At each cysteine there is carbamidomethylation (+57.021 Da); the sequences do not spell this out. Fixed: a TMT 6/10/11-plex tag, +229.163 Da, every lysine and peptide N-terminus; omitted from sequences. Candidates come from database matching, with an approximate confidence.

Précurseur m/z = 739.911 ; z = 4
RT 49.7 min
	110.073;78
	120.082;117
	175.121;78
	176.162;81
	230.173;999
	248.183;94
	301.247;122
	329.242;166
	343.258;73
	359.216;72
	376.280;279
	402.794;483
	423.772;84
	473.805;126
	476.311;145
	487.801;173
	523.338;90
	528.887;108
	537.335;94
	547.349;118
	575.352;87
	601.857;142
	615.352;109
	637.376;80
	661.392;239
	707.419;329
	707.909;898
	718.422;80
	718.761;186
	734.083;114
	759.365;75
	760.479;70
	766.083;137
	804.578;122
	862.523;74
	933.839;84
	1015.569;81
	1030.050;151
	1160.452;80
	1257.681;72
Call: VFANPEDCAGFGKGEN[+0.9840]AKK
How sure: 0.90
Could also be: none close
Intensity explained: 47%
Bonds covered: 8 of 18
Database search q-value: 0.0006
Protein: Microsomal glutathione S-transferase 1 (Mgst1, Q91VS7)
Position in protein: 43-61
Residues the ladder does not order: P5-A9, G10-F11, G12-N16, A17-K18
Interpreted peaks:
120.082: F immonium
230.173: whole tag
301.247: a1
329.242: b1
376.280: y1
402.794: y3++
476.311: b2
547.349: b3
575.352: y10+++
661.392: b4
760.479: y8++
766.083: y15+++
804.578: y3
862.523: y10++

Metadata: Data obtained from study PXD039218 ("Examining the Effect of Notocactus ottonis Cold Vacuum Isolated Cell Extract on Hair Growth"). Recorded for this sample: organism: Mus musculus; material: skin; treatment: vehicle (propylene glycol, ethanol, water); time: 1 week; fraction: 4. Proteins were subjected to digestion with trypsin. Note that the data were acquired on Q Exactive with HCD fragmentation.